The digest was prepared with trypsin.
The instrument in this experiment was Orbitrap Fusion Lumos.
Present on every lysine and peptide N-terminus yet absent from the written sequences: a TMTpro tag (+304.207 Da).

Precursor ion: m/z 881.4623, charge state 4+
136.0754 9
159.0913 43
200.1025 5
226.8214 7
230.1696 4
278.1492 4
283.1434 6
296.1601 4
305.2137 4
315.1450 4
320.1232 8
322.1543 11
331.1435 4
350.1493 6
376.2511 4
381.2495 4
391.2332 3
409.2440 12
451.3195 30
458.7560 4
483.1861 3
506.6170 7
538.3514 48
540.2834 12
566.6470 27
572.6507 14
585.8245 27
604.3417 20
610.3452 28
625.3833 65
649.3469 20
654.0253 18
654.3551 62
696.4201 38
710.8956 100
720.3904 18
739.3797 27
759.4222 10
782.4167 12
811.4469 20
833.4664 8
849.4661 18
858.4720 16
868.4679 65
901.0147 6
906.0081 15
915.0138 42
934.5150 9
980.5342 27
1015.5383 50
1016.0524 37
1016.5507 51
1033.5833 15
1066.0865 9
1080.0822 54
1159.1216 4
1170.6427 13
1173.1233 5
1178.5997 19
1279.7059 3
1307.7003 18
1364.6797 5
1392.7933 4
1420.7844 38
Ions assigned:
710.8956	b11++
868.4679	y6+
625.3833	y3+
654.3551	b10++
1080.0822	b18++
1016.5507	b17++ isotope
1015.5383	y7+
538.3514	y2+
159.0913	W immonium
915.0138	b15++
1420.7844	b11+
696.4201	y4+
1016.0524	b17++
451.3195	y1+
610.3452	b15+++
980.5342	b16++
585.8245	b9++
649.3469	b4+
811.4469	y5+
1178.5997	y8+
849.4661	b14-H2O++
654.0253	b16+++
1307.7003	b10+
720.3904	b18+++
858.4720	b14++
1033.5833	b8+
906.0081	b15-H2O++
572.6507	b14+++
1170.6427	b9+
540.2834	PPTLM internal
782.4167	b19+++
409.2440	LPPT internal
322.1543	WY-CO internal
759.4222	b12++
136.0754	Y immonium
934.5150	b7+
320.1232	FGD internal
833.4664	b6+
506.6170	b12+++
350.1493	WY internal
200.1025	AQ internal
1173.1233	b19++
1364.6797	y9+
376.2511	b1+
278.1492	PPT-H2O internal
331.1435	MAQ internal
296.1601	PPT internal
1392.7933	a11+
305.2137	intact tag
315.1450	QW internal
1279.7059	a10+
483.1861	YFGD internal
Match: ATGDIATVHHLPPTLMAQWYFGDASSK
Est. probability: 98%
Chemical formula: C148[13C]14H246N36[15N]4O45S | Theoretical neutral mass: 3521.8263 Da | Precursor mass error: -1.7 ppm | Backbone bonds with an ion: 22 of 26 | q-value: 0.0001 | Measured neutral mass: 3521.820 Da | Stretches of unproven order: T2-D4, I5-A6, P13-T14